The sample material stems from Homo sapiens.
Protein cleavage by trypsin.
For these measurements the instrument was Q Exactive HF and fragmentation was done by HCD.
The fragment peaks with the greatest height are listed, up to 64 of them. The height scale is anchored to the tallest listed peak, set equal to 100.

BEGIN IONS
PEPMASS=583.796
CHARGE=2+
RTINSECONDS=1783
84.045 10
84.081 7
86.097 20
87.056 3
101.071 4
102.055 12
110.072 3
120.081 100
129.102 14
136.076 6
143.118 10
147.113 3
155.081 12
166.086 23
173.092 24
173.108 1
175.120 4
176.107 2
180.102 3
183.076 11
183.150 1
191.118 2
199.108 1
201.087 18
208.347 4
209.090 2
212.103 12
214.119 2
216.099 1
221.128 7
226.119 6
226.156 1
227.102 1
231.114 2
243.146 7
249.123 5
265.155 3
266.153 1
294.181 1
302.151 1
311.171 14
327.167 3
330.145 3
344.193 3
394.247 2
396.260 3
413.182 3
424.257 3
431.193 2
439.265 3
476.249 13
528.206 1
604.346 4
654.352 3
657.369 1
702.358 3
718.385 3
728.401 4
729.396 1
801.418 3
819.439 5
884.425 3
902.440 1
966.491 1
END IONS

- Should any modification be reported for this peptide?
  No, nothing to report.

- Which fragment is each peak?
  imm. F 120.081
a2 173.092
y1 166.086
b2 201.087
int(PNV) 311.171
y4 476.249
a1 102.055
int(PN) 212.103
b2-18 183.076
imm. E-18 84.045
imm. K-17 84.081
int(FT-28) 221.128
int(NK) 243.146
y7 819.439
int(FT) 249.123
y5 604.346
b3-18 330.145
int(KPNV) 439.265
y6 718.385
imm. N 87.056
b8-18 884.425
y7-18 801.418
int(TNK) 344.193
y2 265.155
int(FT-18) 231.114
b4-18 431.193
int(NV) 214.119
int(KP) 226.156
b8 902.440
int(TN) 216.099

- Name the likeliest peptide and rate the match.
  EAFTNKPNVF - near certain

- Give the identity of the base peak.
  m/z 120.081 is labelled imm. F, which refers to the immonium ion of phenylalanine.